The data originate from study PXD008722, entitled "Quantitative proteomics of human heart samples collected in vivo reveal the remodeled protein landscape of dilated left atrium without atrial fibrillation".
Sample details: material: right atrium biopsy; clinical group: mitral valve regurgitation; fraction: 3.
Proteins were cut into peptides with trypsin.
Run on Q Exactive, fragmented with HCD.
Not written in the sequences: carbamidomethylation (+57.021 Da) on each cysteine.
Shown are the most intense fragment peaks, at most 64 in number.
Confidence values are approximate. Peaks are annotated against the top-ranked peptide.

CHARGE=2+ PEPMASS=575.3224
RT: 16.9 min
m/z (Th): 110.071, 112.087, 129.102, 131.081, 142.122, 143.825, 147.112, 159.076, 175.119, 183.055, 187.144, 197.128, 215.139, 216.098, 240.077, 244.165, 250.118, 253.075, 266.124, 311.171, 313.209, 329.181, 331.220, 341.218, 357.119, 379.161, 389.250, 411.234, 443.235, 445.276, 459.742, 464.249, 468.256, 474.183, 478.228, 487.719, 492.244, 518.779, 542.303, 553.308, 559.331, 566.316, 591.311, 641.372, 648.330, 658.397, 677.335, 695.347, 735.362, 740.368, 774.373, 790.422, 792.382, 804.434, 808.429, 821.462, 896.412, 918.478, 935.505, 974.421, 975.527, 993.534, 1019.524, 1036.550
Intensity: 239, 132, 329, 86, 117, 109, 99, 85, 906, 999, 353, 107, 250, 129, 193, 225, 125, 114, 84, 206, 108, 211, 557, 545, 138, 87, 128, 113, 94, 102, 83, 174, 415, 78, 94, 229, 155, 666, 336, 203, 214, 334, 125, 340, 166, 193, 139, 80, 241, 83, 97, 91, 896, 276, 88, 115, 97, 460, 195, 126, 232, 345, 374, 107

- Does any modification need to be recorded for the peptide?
  No, there is none to report.

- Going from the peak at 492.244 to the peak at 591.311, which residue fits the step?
  The gap comes to 99.067. The residue that fits is valine (V), residue mass 99.068.

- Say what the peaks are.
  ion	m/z
y1	175.119
y2	331.220
y4	559.331
y5	658.397
y6	821.462
y6²⁺	411.234
y7	935.505
y7²⁺	468.256
y8	1036.550
y8²⁺	518.779
b2	215.139
b3	329.181
b4	492.244
b5	591.311
b8	975.527
y2-H2O	313.209
y3-NH3	443.235
y4-NH3	542.303
y5-NH3	641.372
y6-NH3	804.434
y7-NH3	918.478
y7-NH3²⁺	459.742
y8-NH3	1019.524
b2-H2O	197.128
b3-H2O	311.171
a2	187.144
a4	464.249
p-H2O²⁺	566.316
int(TN)	216.098
int(TNY)	379.161
int(TNYV)	478.228
imm(R-NH3)	112.087

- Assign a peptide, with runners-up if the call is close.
  ITNYVVERR, 99%

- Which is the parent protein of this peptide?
  Titin (TTN, Q8WZ42), residues 14742 to 14750.

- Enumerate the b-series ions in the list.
  b2, b3, b4, b5 and b8.